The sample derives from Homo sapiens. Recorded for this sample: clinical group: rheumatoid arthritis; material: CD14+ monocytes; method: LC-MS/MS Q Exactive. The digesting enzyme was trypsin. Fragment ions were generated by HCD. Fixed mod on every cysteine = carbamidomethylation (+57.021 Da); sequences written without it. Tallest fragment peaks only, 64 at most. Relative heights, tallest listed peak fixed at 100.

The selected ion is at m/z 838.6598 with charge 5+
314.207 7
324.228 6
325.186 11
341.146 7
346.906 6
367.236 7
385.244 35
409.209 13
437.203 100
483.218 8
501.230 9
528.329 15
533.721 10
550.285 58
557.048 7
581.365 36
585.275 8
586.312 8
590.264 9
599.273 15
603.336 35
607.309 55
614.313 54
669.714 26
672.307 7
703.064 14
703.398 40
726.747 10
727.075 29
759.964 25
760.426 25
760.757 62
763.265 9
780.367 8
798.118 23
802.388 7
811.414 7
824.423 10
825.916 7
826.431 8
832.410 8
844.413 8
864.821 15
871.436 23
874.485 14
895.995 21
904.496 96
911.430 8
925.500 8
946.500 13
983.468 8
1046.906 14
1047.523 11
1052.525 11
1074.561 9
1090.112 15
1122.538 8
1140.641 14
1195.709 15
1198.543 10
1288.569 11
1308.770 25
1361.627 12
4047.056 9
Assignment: VGSAADIPINISETDLSLLTATVVPPSGREEPCLLKRLR at M+1
Estimated probability: 55%
Measured neutral mass: 4188.263 Da (M+1 peak)
Fragment assignments:
- 314.207: internal LSL
- 324.228: internal IPI
- 325.186: internal PIN
- 483.218: b6-H2O
- 501.230: b6
- 528.329: y8^2
- 603.336: y15^3
- 614.313: b7
- 703.064: y18^3
- 703.398: y18^3 13C
- 726.747: y19^3
- 727.075: y19^3 13C
- 760.426: y20^3
- 760.757: y20^3 13C
- 798.118: y21^3
- 864.821: y23^3
- 895.995: y15-NH3^2
- 904.496: y15^2